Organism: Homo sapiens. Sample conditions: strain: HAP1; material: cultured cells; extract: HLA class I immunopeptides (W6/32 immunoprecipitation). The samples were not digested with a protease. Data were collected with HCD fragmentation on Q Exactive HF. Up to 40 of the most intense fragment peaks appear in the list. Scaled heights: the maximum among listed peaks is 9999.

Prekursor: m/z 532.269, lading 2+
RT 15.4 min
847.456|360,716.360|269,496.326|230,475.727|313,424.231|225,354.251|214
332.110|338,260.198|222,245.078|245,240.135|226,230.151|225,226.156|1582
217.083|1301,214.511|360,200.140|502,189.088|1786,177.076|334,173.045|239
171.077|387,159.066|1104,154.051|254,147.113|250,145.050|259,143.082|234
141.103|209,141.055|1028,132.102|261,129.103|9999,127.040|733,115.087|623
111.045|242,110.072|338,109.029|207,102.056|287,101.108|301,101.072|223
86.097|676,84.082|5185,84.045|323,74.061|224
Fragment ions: 74.061 -> imm(T); 84.045 -> imm(E-H2O); 84.082 -> imm(K-NH3); 86.097 -> imm(L/I); 101.108 -> imm(K); 102.056 -> imm(E); 132.102 -> y1; 189.088 -> a2; 217.083 -> b2; 260.198 -> y2; 332.110 -> b3; 424.231 -> y7++; 847.456 -> y7
Match: SEDEKNTKL
Probability: 98%
Molecular formula: C43H74N12O19
Monoisotopic mass: 1062.5193 Da
Bonds covered: 4 of 8
From protein: E3 ubiquitin-protein ligase HECTD1 (HECTD1, Q9ULT8)
Position in protein: 2380-2388
Observed mass: 1062.523 Da
Order not fixed by the main ion series: S1-E2, E4-T7